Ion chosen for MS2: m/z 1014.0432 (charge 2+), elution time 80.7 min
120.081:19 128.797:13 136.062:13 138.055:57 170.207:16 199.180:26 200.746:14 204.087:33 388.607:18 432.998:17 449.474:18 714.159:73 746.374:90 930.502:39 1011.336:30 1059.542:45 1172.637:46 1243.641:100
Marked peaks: 746.374 y7; 930.502 y9 +AI; 1059.542 y10 +E; 1172.637 y11 +L; 1243.641 y12 +A; 199.180 a2
Ranked matches:
#1 LIGTAEAQALEAIGVSEAQR - good, 90%
Theoretical neutral mass: 2026.0695 Da; Matched intensity: 52%; Backbone bonds with an ion: 5 of 19; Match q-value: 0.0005; Organism: Apis mellifera; Precursor neutral mass: 2026.072 Da

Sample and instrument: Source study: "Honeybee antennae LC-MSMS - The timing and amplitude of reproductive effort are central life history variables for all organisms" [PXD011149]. Sample from Apis mellifera. Digestion of the proteins employed trypsin. Spectrometer: Q Exactive.